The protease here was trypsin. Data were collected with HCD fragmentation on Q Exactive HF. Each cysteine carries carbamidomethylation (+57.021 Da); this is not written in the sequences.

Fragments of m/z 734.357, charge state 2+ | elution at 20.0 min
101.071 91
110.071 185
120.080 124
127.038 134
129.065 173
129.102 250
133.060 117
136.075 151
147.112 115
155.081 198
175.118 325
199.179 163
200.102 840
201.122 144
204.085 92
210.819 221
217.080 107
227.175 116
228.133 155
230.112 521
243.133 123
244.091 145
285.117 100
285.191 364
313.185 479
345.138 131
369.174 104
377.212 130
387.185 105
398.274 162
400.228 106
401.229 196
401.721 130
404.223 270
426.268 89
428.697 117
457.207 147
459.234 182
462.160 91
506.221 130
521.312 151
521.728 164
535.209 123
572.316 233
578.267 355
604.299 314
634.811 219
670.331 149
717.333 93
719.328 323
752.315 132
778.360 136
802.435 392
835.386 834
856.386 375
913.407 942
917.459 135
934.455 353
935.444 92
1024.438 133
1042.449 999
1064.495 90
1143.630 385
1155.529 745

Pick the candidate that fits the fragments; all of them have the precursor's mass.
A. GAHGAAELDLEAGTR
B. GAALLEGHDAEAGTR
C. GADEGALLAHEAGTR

The answer is B. The b and y ions that match come to 6 for A, 20 for B and 7 for C.

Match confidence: 99%
Assigned peaks: 1042.449 [y10]; 913.407 [y9]; 200.102 [b3]; 1155.529 [y11]; 230.112 [internal AGT]; 313.185 [b4]; 856.386 [y8]; 285.191 [a4]; 578.267 [y11 2+]; 175.118 [y1]; 719.328 [y7]; 604.299 [y6]; 404.223 [y4]; 634.811 [y12 2+]; 110.071 [immonium H]; 129.065 [b2]; 521.728 [y10 2+]; 199.179 [internal LL-CO]; 398.274 [a5]; 670.331 [y13 2+]; 457.207 [y9 2+]; 1024.438 [y10-H2O]; 243.133 [internal LE]; 428.697 [y8 2+]; 227.175 [internal LL]; 935.444 [b10]; 101.071 [a2]; 1064.495 [b11]; 426.268 [b5]